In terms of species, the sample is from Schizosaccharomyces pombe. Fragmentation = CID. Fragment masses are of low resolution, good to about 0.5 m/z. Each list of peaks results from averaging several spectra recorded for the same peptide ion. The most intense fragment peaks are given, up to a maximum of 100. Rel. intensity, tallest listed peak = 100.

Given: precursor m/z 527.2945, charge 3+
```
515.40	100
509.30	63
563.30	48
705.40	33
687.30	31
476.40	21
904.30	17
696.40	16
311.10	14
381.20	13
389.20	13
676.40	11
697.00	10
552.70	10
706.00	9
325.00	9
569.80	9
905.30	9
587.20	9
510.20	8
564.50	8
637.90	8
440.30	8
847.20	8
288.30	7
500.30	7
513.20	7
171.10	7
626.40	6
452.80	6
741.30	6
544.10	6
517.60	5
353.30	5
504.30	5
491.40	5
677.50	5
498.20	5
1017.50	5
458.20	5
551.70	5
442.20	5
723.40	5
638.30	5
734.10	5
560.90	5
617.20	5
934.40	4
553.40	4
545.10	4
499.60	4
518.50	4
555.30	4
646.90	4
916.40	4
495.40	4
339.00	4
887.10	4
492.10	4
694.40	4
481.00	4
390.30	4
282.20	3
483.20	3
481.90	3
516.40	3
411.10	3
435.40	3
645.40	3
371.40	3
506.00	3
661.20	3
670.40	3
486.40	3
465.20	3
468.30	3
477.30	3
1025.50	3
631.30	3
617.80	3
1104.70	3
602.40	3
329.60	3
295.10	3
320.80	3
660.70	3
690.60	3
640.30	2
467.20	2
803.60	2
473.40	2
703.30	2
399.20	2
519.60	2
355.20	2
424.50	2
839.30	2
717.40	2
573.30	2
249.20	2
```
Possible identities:
- AVSAIIDAYLSSTLR (99%)
Molecular formula: C70H118N18O23; Backbone bonds with an ion: 9 of 14; From protein: Uncharacterized protein C11D3.14c (SPAC11D3.14c, Q10093); Residues: 231-245; Residues the ladder does not order: A1-V2, S3-I5, A8-Y9, L14-R15
Marked peaks: 171.10 = b2; 288.30 = y2; 311.10 = b4-H2O; 389.20 = y3; 390.30 = y3 isotope; 442.20 = b5; 476.40 = y4; 477.30 = y4 isotope; 509.30 = b10++; 552.70 = b11++; 555.30 = b6; 563.30 = y5; 569.80 = y10++; 587.20 = b12-H2O++; 670.40 = b7; 676.40 = y6; 677.50 = y6 isotope; 696.40 = y13-H2O++; 705.40 = y13++; 904.30 = b9; 905.30 = b9 isotope; 1017.50 = b10; 1025.50 = y9; 1104.70 = b11